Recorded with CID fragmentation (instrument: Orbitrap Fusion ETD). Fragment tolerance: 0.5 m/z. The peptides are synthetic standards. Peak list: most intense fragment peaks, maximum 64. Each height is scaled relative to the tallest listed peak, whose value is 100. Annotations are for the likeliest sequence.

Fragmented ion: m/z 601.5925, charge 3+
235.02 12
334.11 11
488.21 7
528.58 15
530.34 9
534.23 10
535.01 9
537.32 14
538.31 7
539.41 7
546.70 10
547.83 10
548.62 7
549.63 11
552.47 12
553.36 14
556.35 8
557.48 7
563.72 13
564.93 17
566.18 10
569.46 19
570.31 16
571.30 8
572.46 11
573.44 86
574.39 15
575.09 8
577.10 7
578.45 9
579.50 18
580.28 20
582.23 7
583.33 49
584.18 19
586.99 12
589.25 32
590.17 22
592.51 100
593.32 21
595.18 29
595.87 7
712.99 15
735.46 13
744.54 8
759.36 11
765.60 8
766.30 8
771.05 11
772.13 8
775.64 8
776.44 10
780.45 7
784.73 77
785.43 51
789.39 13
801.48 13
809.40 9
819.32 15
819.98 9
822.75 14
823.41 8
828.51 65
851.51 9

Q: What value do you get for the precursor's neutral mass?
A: 1801.756 Da; that is (m/z − 1.00728) times 3.

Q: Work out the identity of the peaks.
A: 235.02: y2, 334.11: y3, 572.46: y10^2, 712.99: y13^2, 822.75: y15^2, 851.51: y16^2, 488.21: b10^2, 552.47: b11^2, 735.46: b14^2, 784.73: b15^2, 828.51: b16^2 or y7, 595.87: precursor-18^3

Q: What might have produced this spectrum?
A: TGGYGSHSEVQHNDVSE, probability 99%

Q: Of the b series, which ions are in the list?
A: b10, b11, b14 and b15.

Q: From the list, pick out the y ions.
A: y2, y3, y10, y13, y15 and y16.

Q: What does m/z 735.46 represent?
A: m/z 735.46 corresponds to b14^2, i.e. the first 14 residues (TGGYGSHSEVQHND), charge 2+.